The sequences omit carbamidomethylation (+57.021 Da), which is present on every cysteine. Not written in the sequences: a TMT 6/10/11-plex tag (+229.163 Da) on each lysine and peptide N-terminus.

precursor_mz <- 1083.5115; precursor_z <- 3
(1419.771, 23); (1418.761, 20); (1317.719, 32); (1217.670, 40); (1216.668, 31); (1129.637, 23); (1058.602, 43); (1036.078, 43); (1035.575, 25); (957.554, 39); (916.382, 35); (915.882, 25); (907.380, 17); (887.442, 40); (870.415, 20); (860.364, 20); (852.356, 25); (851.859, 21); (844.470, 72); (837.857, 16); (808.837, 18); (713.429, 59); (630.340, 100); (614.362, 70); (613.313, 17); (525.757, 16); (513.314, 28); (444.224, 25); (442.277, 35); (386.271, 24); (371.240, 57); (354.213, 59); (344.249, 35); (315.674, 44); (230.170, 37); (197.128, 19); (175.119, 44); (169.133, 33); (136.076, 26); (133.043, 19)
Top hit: REDAGEYSCTCGSQTTSATLMVTAAPVR
Confidence: confident, 99%
Modified residues: only the fixed ones | Molecular formula: C129[13C]4H219N38[15N]O49S3 | Error: +0.5 ppm | Explained intensity: 87% | Backbone bonds with an ion: 18 of 27 | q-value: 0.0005 | From protein: Obscurin (Obscn, A2AAJ9) | Order taken from the database: E2-D3, A4-E6, S8-S13, P26-V27
Peaks accounted for: 630.340 [b3]; 844.470 [y8]; 614.362 [y6]; 354.213 [y3-NH3]; 713.429 [y7]; 371.240 [y3]; 175.119 [y1]; 315.674 [b3^2+]; 1058.602 [y10]; 1217.670 [y12 isotope]; 887.442 [b6]; 957.554 [y9]; 230.170 [whole tag]; 916.382 [b14^2+ isotope]; 442.277 [y4]; 169.133 [internal-PV-CO]; 1317.719 [y13]; 1216.668 [y12]; 513.314 [y5]; 136.076 [imm Y]; 444.224 [b6^2+]; 852.356 [b13^2+ isotope]; 915.882 [b14^2+]; 386.271 [b1]; 1129.637 [y11]; 1419.771 [y14 isotope]; 851.859 [b13^2+]; 870.415 [b6-NH3]; 1418.761 [y14]; 197.128 [internal-PV]; 133.043 [imm C(cam)]; 613.313 [b3-NH3]; 525.757 [b7^2+]

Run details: The biological material was derived from Mus musculus. Sample conditions: strain: C57BL/6 background; material: tibialis anterior muscle; health: mixed: healthy and Duchenne muscular dystrophy models; multiplexed genotypes: wild type, mdx, mdx52 (3 mice each); fraction: IEF fraction 57. Proteolysis was carried out with trypsin. Instrument used: Q Exactive. Fragmentation used: HCD.